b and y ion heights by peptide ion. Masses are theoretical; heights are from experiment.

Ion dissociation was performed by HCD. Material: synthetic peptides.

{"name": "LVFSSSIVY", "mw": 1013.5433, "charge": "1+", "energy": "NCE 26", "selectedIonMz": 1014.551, "ms2": [[182.0812, 2, "y1"], [213.1598, 23, "b2"], [281.1496, 9, "y2"], [360.2282, 16, "b3"], [447.2602, 31, "b4"], [534.2922, 27, "b5"], [568.2977, 5, "y5"], [621.3243, 100, "b6"], [655.3297, 3, "y6"], [734.4083, 83, "b7"], [802.3981, 11, "y7"], [833.4767, 58, "b8"]]}

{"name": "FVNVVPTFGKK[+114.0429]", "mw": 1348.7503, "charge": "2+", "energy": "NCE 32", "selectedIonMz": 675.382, "ms2": [[247.1441, 27, "b2"], [361.1870, 71, "b3"], [389.2507, 7, "y2"], [396.2242, 2, "y6(2+)"], [446.2722, 14, "y3"], [460.2554, 34, "b4"], [559.3239, 3, "b5"], [593.3406, 13, "y4"], [694.3882, 5, "y5"], [791.4410, 100, "y6"], [890.5094, 23, "y7"], [989.5778, 5, "y8"], [1103.6207, 6, "y9"]]}

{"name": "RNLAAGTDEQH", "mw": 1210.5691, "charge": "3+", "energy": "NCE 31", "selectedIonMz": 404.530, "ms2": [[156.0768, 43, "y1"], [192.6213, 2, "b3(2+)"], [228.1399, 9, "b4(2+)"], [263.6584, 1, "b5(2+)"], [271.1513, 43, "b2"], [284.1353, 6, "y2"], [315.1299, 3, "y5(2+)"], [384.2354, 100, "b3"], [413.1779, 7, "y3"], [455.2725, 66, "b4"], [526.3096, 20, "b5"], [528.2049, 20, "y4"], [583.3311, 15, "b6"], [629.2526, 4, "y5"], [684.3787, 1, "b7"], [686.2740, 9, "y6"], [757.3111, 6, "y7"]]}

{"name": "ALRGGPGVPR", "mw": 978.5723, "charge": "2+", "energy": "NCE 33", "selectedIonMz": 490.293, "ms2": [[175.1190, 45, "y1"], [185.1284, 21, "b2"], [263.1608, 3, "y5(2+)"], [272.1717, 45, "y2"], [305.1770, 2, "b7(2+)"], [341.2296, 27, "b3"], [371.2401, 3, "y3"], [398.2328, 17, "y8(2+)"], [428.2616, 2, "y4"], [454.7749, 6, "y9(2+)"], [455.2725, 5, "b5"], [525.3143, 21, "y5"], [582.3358, 20, "y6"], [609.3467, 31, "b7"], [639.3573, 97, "y7"], [708.4152, 100, "b8"], [805.4679, 16, "b9"]]}

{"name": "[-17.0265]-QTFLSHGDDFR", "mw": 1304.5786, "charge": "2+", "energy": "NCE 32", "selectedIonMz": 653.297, "ms2": [[175.1190, 8, "y1"], [322.1874, 100, "y2"], [360.1554, 6, "b3"], [373.6645, 23, "y6(2+)"], [417.1805, 18, "y7(2+)"], [437.2143, 10, "y3"], [473.2395, 6, "b4"], [473.7225, 8, "y8(2+)"], [547.2567, 4, "y9(2+)"], [552.2413, 4, "y4"], [560.2715, 6, "b5"], [609.2627, 41, "y5"], [697.3304, 5, "b6"], [746.3217, 31, "y6"], [754.3519, 3, "b7"], [833.3536, 42, "y7"], [869.3788, 5, "b8"], [946.4377, 6, "y8"], [984.4058, 28, "b9"]]}

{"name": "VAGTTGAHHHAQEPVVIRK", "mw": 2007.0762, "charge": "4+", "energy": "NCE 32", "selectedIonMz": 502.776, "ms2": [[147.1128, 2, "y1"], [171.1128, 39, "b2"], [228.1343, 5, "b3"], [258.1868, 4, "y4(2+)"], [303.2139, 3, "y2"], [356.2474, 33, "y6(2+)"], [416.2980, 12, "y3"], [484.2724, 3, "y12(3+)"], [484.7980, 2, "y8(2+)"], [515.3664, 38, "y4"], [520.3166, 6, "y9(2+)"], [526.9586, 5, "y14(3+)"], [560.6411, 29, "y15(3+)"], [569.2971, 1, "b17(3+)"], [584.7839, 2, "b12(2+)"], [588.8460, 13, "y10(2+)"], [594.3237, 24, "y16(3+)"], [613.3309, 69, "y17(3+)"], [614.4348, 15, "y5"], [637.0099, 61, "y18(3+)"], [649.3052, 11, "b13(2+)"], [657.3755, 17, "y11(2+)"], [697.8316, 3, "b14(2+)"], [711.4875, 100, "y6"], [725.9049, 20, "y12(2+)"], [747.3658, 3, "b15(2+)"], [761.4235, 8, "y13(2+)"], [789.9342, 31, "y14(2+)"], [840.4581, 31, "y15(2+)"], [890.9819, 5, "y16(2+)"], [968.5887, 19, "y8"], [1039.6259, 10, "y9"], [1176.6848, 8, "y10"], [1313.7437, 3, "y11"]]}

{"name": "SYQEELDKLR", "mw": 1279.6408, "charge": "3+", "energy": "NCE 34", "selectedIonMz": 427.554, "ms2": [[175.1190, 53, "y1"], [208.6526, 4, "y3(2+)"], [251.1026, 11, "b2"], [266.1661, 7, "y4(2+)"], [288.2030, 40, "y2"], [322.7081, 19, "y5(2+)"], [387.2294, 8, "y6(2+)"], [416.2980, 100, "y3"], [451.7507, 10, "y7(2+)"], [515.7800, 6, "y8(2+)"], [531.3250, 100, "y4"], [644.4090, 56, "y5"], [773.4516, 57, "y6"], [902.4942, 29, "y7"]]}

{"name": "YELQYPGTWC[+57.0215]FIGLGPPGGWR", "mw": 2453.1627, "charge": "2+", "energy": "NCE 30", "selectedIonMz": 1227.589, "ms2": [[175.1190, 9, "y1"], [293.1132, 100, "b2"], [361.1983, 2, "y2"], [406.1973, 36, "b3"], [418.2197, 2, "y3"], [475.2412, 2, "y4"], [534.2559, 35, "b4"], [572.2939, 13, "y5"], [669.3467, 68, "y6"], [697.3192, 20, "b5"], [726.3682, 100, "y7"], [839.4523, 16, "y8"], [879.4327, 47, "y16(2+)"], [896.4737, 87, "y9"], [952.4411, 3, "b8"], [960.9644, 18, "y17(2+)"], [1009.5578, 27, "y10"], [1156.6262, 17, "y11"], [1316.6569, 30, "y12"], [1502.7362, 21, "y13"], [1660.8053, 7, "y15"], [1757.8580, 67, "y16"], [1920.9214, 7, "y17"]]}

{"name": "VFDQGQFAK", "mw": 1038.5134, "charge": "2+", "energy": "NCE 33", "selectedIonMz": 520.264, "ms2": [[147.1128, 15, "y1"], [218.1499, 10, "y2"], [247.1441, 12, "b2"], [365.2183, 20, "y3"], [397.1956, 2, "y7(2+)"], [470.7298, 8, "y8(2+)"], [493.2769, 3, "y4"], [550.2984, 38, "y5"], [678.3569, 27, "y6"], [793.3839, 100, "y7"], [940.4523, 26, "y8"]]}

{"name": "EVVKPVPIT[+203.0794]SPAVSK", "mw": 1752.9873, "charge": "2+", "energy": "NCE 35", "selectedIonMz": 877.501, "ms2": [[147.1128, 8, "y1"], [229.1183, 100, "b2"], [234.1448, 33, "y2"], [328.1867, 16, "b3"], [333.2133, 12, "y3"], [404.2504, 4, "y4"], [501.3031, 70, "y5"], [553.3344, 7, "b5"], [588.3351, 23, "y6"], [652.4028, 13, "b6"], [713.9113, 1, "y12(2+)"], [763.4454, 7, "y13(2+)"], [1102.5990, 9, "y9"], [1298.7202, 6, "y11"]]}

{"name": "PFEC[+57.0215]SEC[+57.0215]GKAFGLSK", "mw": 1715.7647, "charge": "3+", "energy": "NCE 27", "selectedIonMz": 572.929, "ms2": [[147.1128, 15, "y1"], [234.1448, 24, "y2"], [245.1284, 31, "b2"], [347.2289, 3, "y3"], [374.1711, 13, "b3"], [375.7291, 2, "y7(2+)"], [404.2504, 6, "y4"], [484.2551, 11, "y9(2+)"], [534.2017, 7, "b4"], [548.7764, 4, "y10(2+)"], [551.3188, 9, "y5"], [583.7339, 4, "b10(2+)"], [592.2924, 10, "y11(2+)"], [621.2337, 2, "b5"], [622.3559, 15, "y6"], [672.3077, 43, "y12(2+)"], [685.7788, 2, "b12(2+)"], [736.8290, 100, "y13(2+)"], [742.3209, 3, "b13(2+)"], [750.2763, 5, "b6"], [750.4509, 3, "y7"], [785.8369, 3, "b14(2+)"], [807.4723, 8, "y8"], [810.3633, 85, "y14(2+)"], [910.3069, 2, "b7"], [967.3284, 1, "b8"], [967.5030, 5, "y9"], [1096.5455, 2, "y10"], [1183.5776, 5, "y11"]]}

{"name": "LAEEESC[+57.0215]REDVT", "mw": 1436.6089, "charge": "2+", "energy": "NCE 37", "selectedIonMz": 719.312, "ms2": [[120.0655, 14, "y1"], [185.1284, 100, "b2"], [219.1339, 8, "y2"], [314.1711, 25, "b3"], [443.2137, 7, "b4"], [619.3046, 13, "y5"], [779.3352, 22, "y6"], [866.3672, 83, "y7"], [975.4200, 4, "b8"], [995.4099, 73, "y8"], [1104.4626, 3, "b9"], [1124.4524, 70, "y9"], [1219.4895, 46, "b10"], [1253.4950, 60, "y10"], [1324.5321, 41, "y11"]]}

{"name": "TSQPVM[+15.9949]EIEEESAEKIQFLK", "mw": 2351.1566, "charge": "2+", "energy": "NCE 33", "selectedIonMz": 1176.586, "ms2": [[147.1128, 11, "y1"], [260.1969, 24, "y2"], [317.1456, 8, "b3"], [407.2653, 37, "y3"], [414.1983, 7, "b4"], [513.2667, 25, "b5"], [535.3239, 49, "y4"], [648.4079, 26, "y5"], [660.3021, 8, "b6"], [776.5029, 33, "y6"], [782.4169, 8, "y13(2+)"], [789.3447, 10, "b7"], [905.5455, 25, "y7"], [920.4559, 35, "y15(2+)"], [976.5826, 25, "y8"], [1018.5165, 100, "y17(2+)"], [1063.6146, 32, "y9"], [1192.6572, 40, "y10"], [1321.6998, 36, "y11"], [1450.7424, 55, "y12"], [1563.8264, 13, "y13"], [1692.8690, 9, "y14"]]}

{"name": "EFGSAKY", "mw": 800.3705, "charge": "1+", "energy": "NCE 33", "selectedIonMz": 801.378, "ms2": [[277.1183, 18, "b2"], [310.1761, 100, "y2"], [334.1397, 12, "b3"], [381.2133, 31, "y3"], [421.1718, 18, "b4"], [468.2453, 15, "y4"], [492.2089, 16, "b5"], [525.2667, 29, "y5"], [620.3038, 14, "b6"], [672.3351, 14, "y6"]]}